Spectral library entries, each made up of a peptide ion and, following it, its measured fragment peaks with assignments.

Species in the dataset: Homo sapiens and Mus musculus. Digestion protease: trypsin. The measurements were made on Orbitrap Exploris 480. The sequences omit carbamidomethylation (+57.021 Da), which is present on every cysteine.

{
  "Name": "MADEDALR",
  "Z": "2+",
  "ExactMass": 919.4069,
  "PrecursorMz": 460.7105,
  "mz_values": [127.086, 130.068, 141.065, 158.063, 158.092, 159.076, 175.090, 175.119, 187.071, 201.124, 203.084, 207.077, 217.082, 224.102, 245.076, 246.156, 270.109, 271.176, 288.203, 316.114, 318.112, 322.187, 342.212, 359.240, 360.104, 374.685, 375.198, 383.194, 400.184, 403.146, 413.130, 431.141, 457.241, 474.267, 502.178, 522.267, 544.224, 585.299, 586.292, 603.309, 633.301, 651.310, 682.310, 683.303, 700.328, 701.314, 718.336, 728.322, 771.364, 772.355, 789.372, 799.357, 815.366],
  "intensity_values": [51, 444, 39, 74, 68, 40, 848, 358, 57, 17, 212, 17, 29, 40, 61, 49, 18, 88, 52, 35, 70, 12, 43, 500, 97, 40, 26, 13, 14, 11, 19, 87, 27, 278, 30, 70, 13, 57, 24, 502, 41, 55, 11, 13, 26, 31, 992, 27, 56, 29, 999, 65, 22],
  "annotation": ["", "", "", "", "y1-NH3", "internal-AD-CO", "a2", "y1", "internal-AD", "", "b2", "", "internal-DE-CO", "", "internal-DE", "", "", "y2-NH3", "y2", "internal-ADE", "b3", "", "y3-NH3", "y3", "internal-DED", "", "", "", "", "", "", "internal-ADED", "y4-NH3", "y4", "", "", "", "y5-H2O", "", "y5", "", "", "", "", "y6-H2O", "y6-NH3", "y6", "", "y7-H2O", "", "y7", "", ""]
}
Estimated confidence: 99%